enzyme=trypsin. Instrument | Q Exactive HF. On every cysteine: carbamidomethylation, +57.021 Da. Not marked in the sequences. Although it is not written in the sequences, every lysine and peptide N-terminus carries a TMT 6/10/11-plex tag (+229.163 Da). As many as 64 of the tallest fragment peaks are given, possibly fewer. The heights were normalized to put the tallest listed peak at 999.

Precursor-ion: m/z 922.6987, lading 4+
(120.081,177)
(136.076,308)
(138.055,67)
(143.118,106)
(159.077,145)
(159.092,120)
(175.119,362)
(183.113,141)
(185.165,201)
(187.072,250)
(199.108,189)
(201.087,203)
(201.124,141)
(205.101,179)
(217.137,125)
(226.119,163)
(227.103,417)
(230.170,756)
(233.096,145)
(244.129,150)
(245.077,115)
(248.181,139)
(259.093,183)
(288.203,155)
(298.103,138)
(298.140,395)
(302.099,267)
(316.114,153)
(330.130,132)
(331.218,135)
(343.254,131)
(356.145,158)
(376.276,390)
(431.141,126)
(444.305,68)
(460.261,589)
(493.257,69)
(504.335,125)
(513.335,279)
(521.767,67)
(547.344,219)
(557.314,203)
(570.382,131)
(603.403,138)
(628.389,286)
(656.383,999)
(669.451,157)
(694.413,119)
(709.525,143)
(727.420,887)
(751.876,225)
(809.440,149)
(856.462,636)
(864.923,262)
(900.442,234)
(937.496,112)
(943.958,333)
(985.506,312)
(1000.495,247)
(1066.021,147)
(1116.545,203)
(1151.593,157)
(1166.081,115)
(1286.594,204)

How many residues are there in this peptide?
Residues: 31.

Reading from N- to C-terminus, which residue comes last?
That is arginine (R).

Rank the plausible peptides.
* TEPVAEEGEDAVTMLSAPEALTEEEQEELRR (prob. 98%)

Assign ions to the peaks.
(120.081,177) [n/a]
(136.076,308) [n/a]
(138.055,67) [n/a]
(143.118,106) [n/a]
(159.077,145) [int. SA]
(159.092,120) [n/a]
(175.119,362) [y1]
(183.113,141) [int. VT-H2O]
(185.165,201) [n/a]
(187.072,250) [int. EG]
(199.108,189) [int. EP-CO]
(201.087,203) [int. AE]
(201.124,141) [int. VT]
(205.101,179) [int. TM-CO]
(217.137,125) [n/a]
(226.119,163) [n/a]
(227.103,417) [int. EP]
(230.170,756) [whole tag]
(233.096,145) [int. TM]
(244.129,150) [n/a]
(245.077,115) [int. ED]
(248.181,139) [n/a]
(259.093,183) [int. EE]
(288.203,155) [n/a]
(298.103,138) [int. EEG-H2O]
(298.140,395) [int. APE]
(302.099,267) [int. GED]
(316.114,153) [int. EEG]
(330.130,132) [int. AEE]
(331.218,135) [b1]
(343.254,131) [n/a]
(356.145,158) [n/a]
(376.276,390) [n/a]
(431.141,126) [int. EGED]
(444.305,68) [y3]
(460.261,589) [b2]
(493.257,69) [n/a]
(504.335,125) [n/a]
(513.335,279) [n/a]
(521.767,67) [n/a]
(547.344,219) [n/a]
(557.314,203) [b3]
(570.382,131) [n/a]
(603.403,138) [n/a]
(628.389,286) [a4]
(656.383,999) [b4]
(669.451,157) [n/a]
(694.413,119) [n/a]
(709.525,143) [n/a]
(727.420,887) [b5]
(751.876,225) [y12 2+]
(809.440,149) [n/a]
(856.462,636) [b6]
(864.923,262) [y14 2+]
(900.442,234) [y15 2+]
(937.496,112) [n/a]
(943.958,333) [y16 2+]
(985.506,312) [b7]
(1000.495,247) [y17 2+]
(1066.021,147) [y18 2+]
(1116.545,203) [y19 2+]
(1151.593,157) [n/a]
(1166.081,115) [y20 2+]
(1286.594,204) [b10]

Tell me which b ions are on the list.
b1, b2, b3, b4, b5, b6, b7 and b10.

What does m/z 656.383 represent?
The peak at m/z 656.383 belongs to b4, i.e. the first 4 residues (TEPV), charge 1+.

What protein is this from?
Tumor protein D52 (Tpd52, Q62393), residues 50 to 80.